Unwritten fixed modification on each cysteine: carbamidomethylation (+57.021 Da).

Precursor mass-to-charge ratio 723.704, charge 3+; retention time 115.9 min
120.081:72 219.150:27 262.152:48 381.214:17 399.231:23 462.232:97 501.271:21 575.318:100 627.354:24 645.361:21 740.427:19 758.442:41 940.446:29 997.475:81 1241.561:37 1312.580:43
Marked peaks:
y5 575.318
y4 462.232
y8 997.475
imm. F 120.081
y2 262.152
y11 1312.580
b7 758.442
y7 940.446
a2 219.150
b6-H2O 627.354
b6 645.361
b7-H2O 740.427
Candidate: FVSPLTLVADEGW[+31.9898]FIAESR
Estimated confidence: 0.85
Modified residues: dioxidation on W13; Elemental formula: C100H149N23O31; Intensity explained: 86%; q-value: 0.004; Protein's organism: Rattus norvegicus; Order not shown by the fragments: F1-T6, A9-E11, W13-F14, A16-E17, S18-R19

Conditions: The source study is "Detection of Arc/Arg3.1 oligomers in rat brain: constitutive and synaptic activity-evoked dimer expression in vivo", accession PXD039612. organism=Rattus norvegicus. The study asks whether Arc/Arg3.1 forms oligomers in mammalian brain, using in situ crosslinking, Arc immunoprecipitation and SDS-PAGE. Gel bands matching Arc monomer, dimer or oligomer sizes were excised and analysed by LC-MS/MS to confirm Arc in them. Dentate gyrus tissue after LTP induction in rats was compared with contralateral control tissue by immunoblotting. Proteolysis: trypsin. Spectra from Orbitrap Exploris 480, fragmentation method HCD.